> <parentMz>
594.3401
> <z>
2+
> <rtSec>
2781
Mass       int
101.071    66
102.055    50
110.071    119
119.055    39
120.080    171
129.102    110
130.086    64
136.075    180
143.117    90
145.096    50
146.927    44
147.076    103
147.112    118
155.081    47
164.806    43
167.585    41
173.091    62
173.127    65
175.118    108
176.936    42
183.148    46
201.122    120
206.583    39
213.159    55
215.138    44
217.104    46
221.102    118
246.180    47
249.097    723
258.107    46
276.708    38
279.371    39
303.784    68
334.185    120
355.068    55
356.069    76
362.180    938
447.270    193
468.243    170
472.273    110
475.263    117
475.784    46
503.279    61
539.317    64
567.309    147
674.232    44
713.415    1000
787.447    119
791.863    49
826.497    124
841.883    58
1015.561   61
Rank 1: (pyro)-QHLIPLEQVK [very high]
Mods: cyclisation to pyroglutamate on the N-terminus
Molecular formula: C55H90N14O15
Precursor error: -4.5 ppm
Bonds covered: 6 of 9
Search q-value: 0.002
Protein match: Pleckstrin homology domain-containing family F member 2-like (LOC116304452, A0A6P8ISZ8)
Position in protein: 77-86
Precursor neutral mass: 1186.666 Da
Order taken from the database: Q1-H2, P5-L6, E7-Q8
Fragment annotation: y1 (147.112), y2 (246.180), y4 (503.279), y6 (713.415), y7 (826.497), b2 (249.097), b3 (362.180), b4 (475.263), y1-H2O (129.102), y1-NH3 (130.086), a2 (221.102), a3 (334.185), a4 (447.270), internal EQ (258.107), internal PLEQ (468.243), internal PLEQV (567.309), immonium Q (101.071), immonium E (102.055), immonium H (110.071)

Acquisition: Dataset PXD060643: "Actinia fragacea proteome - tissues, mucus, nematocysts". Species: Actinia fragacea. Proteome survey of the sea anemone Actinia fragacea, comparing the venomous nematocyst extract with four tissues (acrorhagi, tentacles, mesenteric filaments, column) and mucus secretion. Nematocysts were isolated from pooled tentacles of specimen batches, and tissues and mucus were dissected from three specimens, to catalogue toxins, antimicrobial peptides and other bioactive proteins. The protease here was trypsin. MS2 spectra: HCD, acquired on Q Exactive HF.